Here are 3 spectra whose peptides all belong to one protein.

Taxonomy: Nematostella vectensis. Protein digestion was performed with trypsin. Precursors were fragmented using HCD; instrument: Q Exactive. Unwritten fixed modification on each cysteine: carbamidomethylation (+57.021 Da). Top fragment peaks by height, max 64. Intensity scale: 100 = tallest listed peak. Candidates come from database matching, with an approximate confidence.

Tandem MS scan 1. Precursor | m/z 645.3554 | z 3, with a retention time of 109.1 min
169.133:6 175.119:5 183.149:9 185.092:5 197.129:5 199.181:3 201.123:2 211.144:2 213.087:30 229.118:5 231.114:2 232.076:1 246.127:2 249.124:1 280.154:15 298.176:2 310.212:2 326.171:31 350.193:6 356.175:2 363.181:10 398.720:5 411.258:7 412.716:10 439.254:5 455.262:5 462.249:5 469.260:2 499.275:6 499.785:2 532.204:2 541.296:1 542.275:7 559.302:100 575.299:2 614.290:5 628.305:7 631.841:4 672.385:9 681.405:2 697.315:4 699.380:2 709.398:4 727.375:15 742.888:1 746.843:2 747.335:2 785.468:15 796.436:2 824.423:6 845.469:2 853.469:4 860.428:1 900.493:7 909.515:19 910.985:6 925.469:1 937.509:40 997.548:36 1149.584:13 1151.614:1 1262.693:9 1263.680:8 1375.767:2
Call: IDENRVPIPDLIPVGMR
Match probability: 99%
Ion assignments: y1 +R = 175.12, y3 +GM = 363.18, y4 +V = 462.25, y5 +P = 559.30, y5 2+ = 280.15, y6 +I = 672.39, y7 +L = 785.47, y8 +D = 900.49, y9 +P = 997.55, y9 2+ = 499.28, y15 2+ = 853.47, y16 2+ +D = 910.99, b2 +ID = 229.12, b5 +ENR = 628.31, b6 +V = 727.38, b7 +P = 824.42, b7 2+ = 412.72, b8 +I = 937.51, b8 2+ = 469.26, b10 +PD = 1149.58, b10 2+ = 575.30, b11 2+ +L = 631.84, b12 +I = 1375.77, y5-NH3 = 542.28, a2 = 201.12, a6 = 699.38, a7 = 796.44, a8 = 909.52, int. VP-CO = 169.13, int. PI-CO = 183.15, int. PD-CO = 185.09, int. VP = 197.13, int. PI = 211.14, int. PD = 213.09, int. VPI = 310.21, int. IPD = 326.17, int. IPDL = 439.25

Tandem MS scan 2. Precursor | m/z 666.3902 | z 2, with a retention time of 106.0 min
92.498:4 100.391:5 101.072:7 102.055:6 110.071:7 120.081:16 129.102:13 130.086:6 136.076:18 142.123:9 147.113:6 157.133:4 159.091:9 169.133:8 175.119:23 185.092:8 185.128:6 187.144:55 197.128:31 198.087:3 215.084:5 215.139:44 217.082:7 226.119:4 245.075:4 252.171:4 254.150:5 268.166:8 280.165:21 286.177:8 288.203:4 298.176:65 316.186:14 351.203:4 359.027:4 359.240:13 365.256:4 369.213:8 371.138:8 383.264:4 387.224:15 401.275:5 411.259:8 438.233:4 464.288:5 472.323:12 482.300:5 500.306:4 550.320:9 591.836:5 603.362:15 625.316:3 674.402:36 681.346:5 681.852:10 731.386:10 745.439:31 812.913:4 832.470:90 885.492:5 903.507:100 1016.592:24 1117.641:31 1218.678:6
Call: ITTLASAAMIALR
Match probability: 99%
Ion assignments: y1 +R = 175.12, y2 +L = 288.20, y3 +A = 359.24, y4 +I = 472.32, y5 +M = 603.36, y6 +A = 674.40, y7 +A = 745.44, y8 +S = 832.47, y9 +A = 903.51, y10 +L = 1016.59, y11 +T = 1117.64, y12 +T = 1218.68, b2 +IT = 215.14, b3 +T = 316.19, b5 +LA = 500.31, y9-H2O = 885.49, y11-H2O 2+ = 550.32, b2-H2O = 197.13, b3-H2O = 298.18, b4-H2O = 411.26, b5-H2O = 482.30, a2 = 187.14, int. LA-CO = 157.13, int. LA = 185.13, int. TLA-H2O = 268.17, int. TLA = 286.18, int. TTLA = 387.22

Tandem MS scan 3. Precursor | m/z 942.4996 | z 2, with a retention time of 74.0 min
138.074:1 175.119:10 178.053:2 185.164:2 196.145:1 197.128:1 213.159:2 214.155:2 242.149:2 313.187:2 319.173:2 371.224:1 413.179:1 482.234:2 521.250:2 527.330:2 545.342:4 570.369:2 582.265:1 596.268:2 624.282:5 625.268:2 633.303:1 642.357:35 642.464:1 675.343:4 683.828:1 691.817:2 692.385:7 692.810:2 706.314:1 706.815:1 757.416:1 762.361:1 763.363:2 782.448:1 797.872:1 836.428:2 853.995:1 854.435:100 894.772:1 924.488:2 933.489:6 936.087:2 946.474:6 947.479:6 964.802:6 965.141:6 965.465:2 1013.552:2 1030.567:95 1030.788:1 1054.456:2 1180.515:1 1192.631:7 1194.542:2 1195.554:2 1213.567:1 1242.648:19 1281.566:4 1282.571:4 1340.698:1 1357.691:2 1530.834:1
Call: IVTGRDPDPLQPIYGSR
Match probability: 99%
Ion assignments: y1 +R = 175.12, y3 +GS = 319.17, y4 +Y = 482.23, y9 = 1030.57, y11 +PD = 1242.65, y15 2+ = 836.43, b2 +IV = 213.16, b4 +TG = 371.22, b5 +R = 527.33, b6 +D = 642.36, b8 +PD = 854.44, b11 +PLQ = 1192.63, y6-NH3 = 675.34, y9-NH3 = 1013.55, a2 = 185.16, p-H2O 2+ = 933.49, int. LQ-CO = 214.16, int. LQ = 242.15

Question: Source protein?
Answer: Uncharacterized protein (NEMVEDRAFT_v1g246312, A7SN52).

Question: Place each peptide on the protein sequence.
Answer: IDENRVPIPDLIPVGMR (108-124), IVTGRDPDPLQPIYGSR (324-340), ITTLASAAMIALR (372-384).

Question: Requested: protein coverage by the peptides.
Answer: 47 of 599 residues covered (8%).